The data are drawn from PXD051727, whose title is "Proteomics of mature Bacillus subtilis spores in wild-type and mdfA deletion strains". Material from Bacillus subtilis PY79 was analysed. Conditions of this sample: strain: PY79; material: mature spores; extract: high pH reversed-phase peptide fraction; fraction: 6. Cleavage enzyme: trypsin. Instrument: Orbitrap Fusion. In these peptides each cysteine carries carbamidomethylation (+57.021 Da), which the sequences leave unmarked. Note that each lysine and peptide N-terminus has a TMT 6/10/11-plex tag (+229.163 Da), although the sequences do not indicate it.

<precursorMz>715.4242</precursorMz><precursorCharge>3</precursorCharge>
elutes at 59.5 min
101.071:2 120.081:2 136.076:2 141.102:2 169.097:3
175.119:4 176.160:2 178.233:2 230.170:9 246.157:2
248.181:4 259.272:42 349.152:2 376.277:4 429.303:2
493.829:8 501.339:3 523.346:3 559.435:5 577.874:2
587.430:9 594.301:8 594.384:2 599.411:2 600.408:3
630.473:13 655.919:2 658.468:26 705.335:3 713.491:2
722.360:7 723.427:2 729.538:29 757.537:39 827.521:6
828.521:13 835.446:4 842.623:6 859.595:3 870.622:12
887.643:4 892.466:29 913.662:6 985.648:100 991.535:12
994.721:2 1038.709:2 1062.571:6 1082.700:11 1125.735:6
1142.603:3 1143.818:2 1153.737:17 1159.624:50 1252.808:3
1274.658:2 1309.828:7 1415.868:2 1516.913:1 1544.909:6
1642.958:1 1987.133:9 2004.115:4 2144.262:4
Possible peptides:
* KAVIDPAVGLQGYQAR [confident, 99%]
Precursor error: -0.5 ppm | Explained intensity: 75% | From protein: Succinate--CoA ligase [ADP-forming] subunit beta (sucC, P80886) | Residues: 146-161 | Order not fixed by the main ion series: G12-Q14
Labelled peaks:
- 985.65: b5+
- 1159.62: y11+
- 757.54: b3+
- 729.54: a3+
- 892.47: y8+
- 658.47: b2+
- 1153.74: b7+
- 630.47: a2+
- 991.54: y9+
- 870.62: b4+
- 1082.70: b6+
- 230.17: tag ion
- 587.43: b1+
- 594.30: y5+
- 1309.83: b9+
- 722.36: y6+
- 1062.57: y10+
- 1125.74: a7+
- 842.62: a4+
- 559.44: a1+
- 175.12: y1+
- 835.45: y7+
- 2144.26: parent+
- 1142.60: y11-NH3+
- 705.34: y6-NH3+
- 169.10: PA internal
- 1252.81: b8+
- 136.08: Imm-Y
- 1274.66: y12+
- 141.10: PA-CO internal
- 349.15: QGY internal
- 101.07: Imm-Q
- 246.16: y2+